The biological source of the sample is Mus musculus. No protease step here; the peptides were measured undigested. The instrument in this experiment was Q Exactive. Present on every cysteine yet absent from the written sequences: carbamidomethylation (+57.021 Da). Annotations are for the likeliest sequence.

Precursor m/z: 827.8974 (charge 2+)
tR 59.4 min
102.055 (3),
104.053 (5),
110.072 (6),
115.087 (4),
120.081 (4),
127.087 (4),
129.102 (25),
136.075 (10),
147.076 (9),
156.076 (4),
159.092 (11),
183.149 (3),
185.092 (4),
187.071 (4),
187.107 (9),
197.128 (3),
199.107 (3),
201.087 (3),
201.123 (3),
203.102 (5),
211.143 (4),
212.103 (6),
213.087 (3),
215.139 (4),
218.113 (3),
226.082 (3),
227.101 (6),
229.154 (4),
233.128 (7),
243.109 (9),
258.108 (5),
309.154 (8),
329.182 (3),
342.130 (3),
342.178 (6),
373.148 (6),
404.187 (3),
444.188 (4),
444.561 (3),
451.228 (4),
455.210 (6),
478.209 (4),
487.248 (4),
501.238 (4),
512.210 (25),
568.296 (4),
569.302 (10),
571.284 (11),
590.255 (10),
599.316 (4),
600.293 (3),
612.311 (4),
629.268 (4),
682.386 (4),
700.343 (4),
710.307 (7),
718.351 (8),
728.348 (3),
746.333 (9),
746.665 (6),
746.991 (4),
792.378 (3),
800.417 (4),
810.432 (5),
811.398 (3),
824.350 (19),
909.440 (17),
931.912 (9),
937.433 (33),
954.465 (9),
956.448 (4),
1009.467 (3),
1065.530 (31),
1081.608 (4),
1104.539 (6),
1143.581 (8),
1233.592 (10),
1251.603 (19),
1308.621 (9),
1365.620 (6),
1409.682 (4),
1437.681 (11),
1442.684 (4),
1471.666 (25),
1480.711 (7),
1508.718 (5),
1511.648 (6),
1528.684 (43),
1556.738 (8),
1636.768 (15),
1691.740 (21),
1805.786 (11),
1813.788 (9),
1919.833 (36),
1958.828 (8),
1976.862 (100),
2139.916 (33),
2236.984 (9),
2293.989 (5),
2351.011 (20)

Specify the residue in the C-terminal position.
It is alanine (A).

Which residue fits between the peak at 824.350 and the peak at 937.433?
The difference is 113.083, which corresponds to leucine or isoleucine (L/I), residue mass 113.084.

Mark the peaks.
147.076 y_2, 218.113 y_3, 590.255 y_6, 718.351 y_7, 1143.581 y_11, 512.210 b_4, 710.307 b_6, 824.350 b_7, 937.433 b_8, 1065.530 b_9, 1251.603 b_10, 1308.621 b_11, 1437.681 b_12, 1508.718 b_13, 700.343 y_7-H2O, 1233.592 b_10-H2O, 213.087 a_2, 909.440 a_8, 1409.682 a_12, 1480.711 a_13, 258.108 internal GEA, 329.182 internal TNI, 373.148 internal WGE, 444.188 internal WGEA, 102.055 immonium E, 159.092 immonium W

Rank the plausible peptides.
(-17.03)-QERDPTNIKWGEAGA
Assignment confidence: 0.99

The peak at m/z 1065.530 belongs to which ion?
The signal at m/z 1065.530 is annotated b_9: the first 9 residues (QERDPTNIK), charge 1+.

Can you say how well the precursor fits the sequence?
The error is +3.4 ppm relative to the theoretical m/z of 827.8946.

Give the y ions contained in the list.
y2, y3, y6, y7 and y11.

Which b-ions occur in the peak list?
b4, b6, b7, b8, b9, b10, b11, b12 and b13.